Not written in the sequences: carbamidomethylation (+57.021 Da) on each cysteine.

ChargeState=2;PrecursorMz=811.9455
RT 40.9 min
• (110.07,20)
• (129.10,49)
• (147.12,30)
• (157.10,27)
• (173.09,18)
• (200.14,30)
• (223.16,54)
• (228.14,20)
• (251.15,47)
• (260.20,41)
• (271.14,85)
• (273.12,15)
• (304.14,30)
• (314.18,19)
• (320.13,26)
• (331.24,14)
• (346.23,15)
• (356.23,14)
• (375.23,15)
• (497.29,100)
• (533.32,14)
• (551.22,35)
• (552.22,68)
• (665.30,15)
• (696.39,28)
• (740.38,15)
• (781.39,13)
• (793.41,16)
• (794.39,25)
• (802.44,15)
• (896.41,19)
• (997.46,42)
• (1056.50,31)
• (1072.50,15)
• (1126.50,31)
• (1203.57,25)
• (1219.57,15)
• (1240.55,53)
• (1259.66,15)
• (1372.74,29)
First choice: HIIGLMQQQQGEIK 0.90
PTMs: none
Formula: C70H119N21O21S
Calculated monoisotopic mass: 1621.8610 Da
Mass error: +9.5 ppm
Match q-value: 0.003
Order taken from the database: H1-I2, G4-E12
Peak annotations: {"imm(H)": 110.07, "y1-H2O": 129.10, "y1": 147.12, "a2": 223.16, "b2": 251.15, "y2": 260.20, "b3-H2O": 346.23, "y11": 1259.66, "y12": 1372.74}
Probably co-isolated: GVNLNETDENYDIK, charge 2, m/z 812.39; its peaks: b2 157.10, b3 271.14, y3 375.23, y6 781.39, y7 896.41, y8 997.46, y9 1126.50, y10 1240.55

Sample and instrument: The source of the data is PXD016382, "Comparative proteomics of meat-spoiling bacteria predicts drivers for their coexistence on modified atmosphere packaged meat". Conditions of this sample: material: bacterial cells; medium: meat simulation medium; time: exponential growth phase. enzyme=trypsin. Precursors were fragmented using HCD; instrument: Q Exactive HF-X.